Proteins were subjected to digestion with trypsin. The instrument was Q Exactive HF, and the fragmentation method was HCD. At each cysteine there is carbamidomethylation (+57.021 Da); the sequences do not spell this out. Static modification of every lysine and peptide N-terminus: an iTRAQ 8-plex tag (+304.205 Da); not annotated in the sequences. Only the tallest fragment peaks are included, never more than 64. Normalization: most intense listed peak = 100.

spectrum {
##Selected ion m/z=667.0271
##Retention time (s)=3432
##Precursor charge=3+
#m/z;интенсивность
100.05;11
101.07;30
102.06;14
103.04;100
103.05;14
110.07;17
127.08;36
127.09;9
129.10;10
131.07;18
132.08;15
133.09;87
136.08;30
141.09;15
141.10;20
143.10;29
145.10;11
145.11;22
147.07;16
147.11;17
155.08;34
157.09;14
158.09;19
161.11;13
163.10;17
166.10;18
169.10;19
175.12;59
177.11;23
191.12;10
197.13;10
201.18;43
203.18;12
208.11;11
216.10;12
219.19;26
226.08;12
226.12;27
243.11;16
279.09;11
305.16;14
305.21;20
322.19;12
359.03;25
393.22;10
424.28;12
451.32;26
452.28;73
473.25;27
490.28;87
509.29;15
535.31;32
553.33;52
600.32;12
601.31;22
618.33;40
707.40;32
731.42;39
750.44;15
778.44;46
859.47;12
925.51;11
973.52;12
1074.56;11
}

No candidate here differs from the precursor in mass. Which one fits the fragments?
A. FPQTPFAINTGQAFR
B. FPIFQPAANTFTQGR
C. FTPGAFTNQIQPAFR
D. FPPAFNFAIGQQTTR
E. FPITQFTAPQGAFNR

C.

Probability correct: 99%
Ions assigned: imm. Q = 101.07 | y1-NH3 = 158.09 | y1 = 175.12 | int. PGA = 226.12 | y2-NH3 = 305.16 | cleaved tag = 305.21 | y2 = 322.19 | y3 = 393.22 | a1 = 424.28 | b1 = 452.28 | y4-NH3 = 473.25 | y4 = 490.28 | b2-H2O = 535.31 | b2 = 553.33 | y5-NH3 = 601.31 | y5 = 618.33 | b4 = 707.40 | y6 = 731.42 | a5 = 750.44 | b5 = 778.44 | y7 = 859.47 | b6 = 925.51 | y8 = 973.52 | y9 = 1074.56